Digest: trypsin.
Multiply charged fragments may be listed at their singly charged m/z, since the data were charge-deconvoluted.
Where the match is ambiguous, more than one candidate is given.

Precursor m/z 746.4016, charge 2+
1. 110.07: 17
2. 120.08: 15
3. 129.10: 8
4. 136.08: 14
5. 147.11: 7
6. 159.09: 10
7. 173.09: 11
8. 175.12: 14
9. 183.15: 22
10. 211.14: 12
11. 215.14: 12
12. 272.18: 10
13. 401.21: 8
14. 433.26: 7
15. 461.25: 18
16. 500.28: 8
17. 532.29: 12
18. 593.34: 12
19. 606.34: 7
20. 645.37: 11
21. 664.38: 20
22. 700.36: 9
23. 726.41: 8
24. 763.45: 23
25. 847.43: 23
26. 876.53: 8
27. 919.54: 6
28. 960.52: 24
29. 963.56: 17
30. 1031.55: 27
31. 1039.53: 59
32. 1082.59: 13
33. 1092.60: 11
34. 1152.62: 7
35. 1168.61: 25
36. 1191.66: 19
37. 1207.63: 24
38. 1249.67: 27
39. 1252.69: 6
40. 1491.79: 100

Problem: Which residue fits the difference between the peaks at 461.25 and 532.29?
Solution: Spacing 71.04 -> alanine (A), residue mass 71.04.

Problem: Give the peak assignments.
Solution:
immonium H: 110.07
immonium F: 120.08
y1: 175.12
y3: 401.21
a4: 433.26
b4: 461.25
y4: 500.28
b5: 532.29
b6: 645.37
y6: 700.36
y7: 847.43
y8: 960.52
y9: 1031.55
y10: 1168.61
y11-H2O: 1249.67
precursor: 1491.79

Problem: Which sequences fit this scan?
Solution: [-17.0265]-QIVHALFAEVPER (confidence 99%)

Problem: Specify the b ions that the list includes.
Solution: b4, b5 and b6.

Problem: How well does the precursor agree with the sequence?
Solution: The error is +0.3 ppm, given a calculated m/z of 746.4014.

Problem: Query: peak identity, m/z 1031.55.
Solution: The identity of the m/z 1031.55 peak is y9: the last 9 residues (ALFAEVPER), charge 1+.